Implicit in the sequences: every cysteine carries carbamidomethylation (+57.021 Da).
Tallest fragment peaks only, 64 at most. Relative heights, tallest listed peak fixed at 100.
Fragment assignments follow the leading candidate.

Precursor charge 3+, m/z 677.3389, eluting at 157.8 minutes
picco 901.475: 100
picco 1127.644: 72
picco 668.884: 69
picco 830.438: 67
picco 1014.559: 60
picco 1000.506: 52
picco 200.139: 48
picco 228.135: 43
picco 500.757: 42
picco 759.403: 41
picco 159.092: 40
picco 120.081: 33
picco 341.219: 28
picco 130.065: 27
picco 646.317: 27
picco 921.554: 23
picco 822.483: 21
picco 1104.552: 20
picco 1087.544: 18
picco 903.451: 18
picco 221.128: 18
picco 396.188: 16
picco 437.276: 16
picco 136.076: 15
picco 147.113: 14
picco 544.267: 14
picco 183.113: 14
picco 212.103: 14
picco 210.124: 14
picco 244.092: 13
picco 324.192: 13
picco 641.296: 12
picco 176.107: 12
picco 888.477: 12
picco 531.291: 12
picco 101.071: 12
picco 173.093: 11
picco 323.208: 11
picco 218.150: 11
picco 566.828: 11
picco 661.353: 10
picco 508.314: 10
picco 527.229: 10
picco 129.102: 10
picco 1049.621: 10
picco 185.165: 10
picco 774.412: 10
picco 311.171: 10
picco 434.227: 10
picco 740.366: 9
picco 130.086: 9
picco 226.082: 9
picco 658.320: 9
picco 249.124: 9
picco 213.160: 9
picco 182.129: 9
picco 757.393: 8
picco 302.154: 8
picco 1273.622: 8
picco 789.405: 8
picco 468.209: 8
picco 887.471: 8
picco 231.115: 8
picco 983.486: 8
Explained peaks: 147.113 [y1+ +K] | 218.150 [y2+ +A] | 434.227 [y4+ +SE] | 661.353 [y6+ +NL] | 789.405 [y7+ +Q] | 903.451 [y8+ +N] | 1000.506 [y9+ +P] | 500.757 [y9++] | 1087.544 [y10+ +S] | 544.267 [y10++] | 1273.622 [y11+ +W] | 244.092 [b2+ +EN] | 658.320 [b6+] | 757.393 [b7+ +V] | 129.102 [y1-H2O+] | 130.086 [y1-NH3+] | 200.139 [y2-H2O+] | 983.486 [y9-NH3+] | 226.082 [b2-H2O+] | 396.188 [b4-H2O+] | 527.229 [b5-H2O+] | 641.296 [b6-NH3+] | 740.366 [b7-NH3+] | 302.154 [internal-LGM] | 101.071 [imm Q] | 159.092 [imm W]
Possible identities:
1) ENLGMLVWSPNQNLSEAK [confident]
Modifications: none
Chemical formula: C88H140N24O29S
Intensity explained: 32%
Protein match: REST corepressor 1 (RCOR1, A0A8V0YYD9)
Protein's organism: Gallus gallus
Order not fixed by the main ion series: E1-N2, L3-L6, N13-L14, S15-E16
Probable second peptide in the scan: QVLLAALDEINR [z=2] - 228.135 [b2+] | 341.219 [b3+] | 531.291 [y4+] | 646.317 [y5+] | 759.403 [y6+] | 830.438 [y7+] | 901.475 [y8+] | 1014.559 [y9+] | 1127.644 [y10+]

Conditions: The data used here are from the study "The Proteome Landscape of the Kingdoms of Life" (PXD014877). Experimental condition: organism: Gallus gallus; fraction: high-pH fraction 7. Digestion of the proteins employed trypsin. The spectra come from Q Exactive, and fragmentation was by HCD.